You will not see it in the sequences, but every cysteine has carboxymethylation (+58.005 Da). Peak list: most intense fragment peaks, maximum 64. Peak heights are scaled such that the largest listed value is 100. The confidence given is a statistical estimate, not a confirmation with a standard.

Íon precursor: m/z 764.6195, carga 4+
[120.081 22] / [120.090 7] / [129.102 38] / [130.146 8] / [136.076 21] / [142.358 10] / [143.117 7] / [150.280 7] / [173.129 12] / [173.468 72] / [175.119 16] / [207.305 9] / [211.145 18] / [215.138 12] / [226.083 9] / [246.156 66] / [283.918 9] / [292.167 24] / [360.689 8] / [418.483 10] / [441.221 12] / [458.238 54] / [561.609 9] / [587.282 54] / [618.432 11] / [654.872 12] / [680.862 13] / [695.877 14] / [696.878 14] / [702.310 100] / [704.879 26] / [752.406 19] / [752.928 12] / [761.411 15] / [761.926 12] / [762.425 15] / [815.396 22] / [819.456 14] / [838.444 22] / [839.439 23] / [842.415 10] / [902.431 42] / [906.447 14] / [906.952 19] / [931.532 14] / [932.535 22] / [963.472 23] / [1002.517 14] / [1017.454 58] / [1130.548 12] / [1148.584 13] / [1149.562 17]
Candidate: KYPNKYESIIATLCENLDSLDEPDAR, firm, 99%
PTMs: only the fixed ones; Monoisotopic mass: 3054.4492 Da; Explained intensity: 55%; From protein: AP-2 complex subunit beta (AP2B1, P63010); Location: 420-445; Species: Homo sapiens
Peak assignments:
702.310: y(6)
246.156: y(2)
1017.454: y(9)
458.238: y(4)
587.282: y(5)
902.431: y(8)
704.879: b(12)(2+)
292.167: b(2)
963.472: b(16)(2+)
815.396: y(7)
136.076: immonium Y
752.406: b(13)-18(2+)
906.952: b(15)(2+)+i
175.119: y(1)
761.411: b(13)(2+)
906.447: b(15)(2+)
695.877: b(12)-18(2+)
1130.548: y(10)
215.138: TL internal

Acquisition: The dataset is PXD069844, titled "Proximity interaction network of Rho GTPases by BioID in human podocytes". The sample analysed here came from Homo sapiens. Recorded for this sample: material: immortalized podocytes, streptavidin pulldown; treatment: BioID bait Cdc42; genotype: wild type. For digestion, trypsin was used. Mass spectrometer: Orbitrap Fusion.